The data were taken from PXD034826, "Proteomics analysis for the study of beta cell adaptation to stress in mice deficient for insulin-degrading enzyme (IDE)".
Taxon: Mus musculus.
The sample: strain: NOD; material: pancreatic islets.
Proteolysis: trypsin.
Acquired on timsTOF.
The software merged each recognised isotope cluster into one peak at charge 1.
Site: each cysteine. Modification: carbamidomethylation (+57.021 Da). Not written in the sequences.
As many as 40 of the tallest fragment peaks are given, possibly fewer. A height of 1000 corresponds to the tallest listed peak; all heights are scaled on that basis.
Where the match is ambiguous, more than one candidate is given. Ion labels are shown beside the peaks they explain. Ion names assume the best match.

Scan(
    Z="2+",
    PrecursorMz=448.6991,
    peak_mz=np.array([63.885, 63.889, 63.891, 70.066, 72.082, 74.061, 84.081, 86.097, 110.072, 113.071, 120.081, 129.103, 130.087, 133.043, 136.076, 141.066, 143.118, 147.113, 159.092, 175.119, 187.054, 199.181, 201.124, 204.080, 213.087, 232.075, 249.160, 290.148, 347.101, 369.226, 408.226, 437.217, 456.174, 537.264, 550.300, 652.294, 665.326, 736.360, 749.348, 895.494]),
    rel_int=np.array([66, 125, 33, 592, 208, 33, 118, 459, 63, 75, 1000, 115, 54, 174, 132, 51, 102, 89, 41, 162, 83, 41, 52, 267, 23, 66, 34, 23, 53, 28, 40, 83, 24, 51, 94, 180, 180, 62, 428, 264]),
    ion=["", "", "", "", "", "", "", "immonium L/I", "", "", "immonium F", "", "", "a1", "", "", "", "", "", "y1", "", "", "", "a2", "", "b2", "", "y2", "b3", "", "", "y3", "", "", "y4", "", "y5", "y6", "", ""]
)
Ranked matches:
#1 CADLFDR, probability 99%
Mass error: -2.4 ppm; Bonds covered: 6 of 6; Order not shown by the fragments: none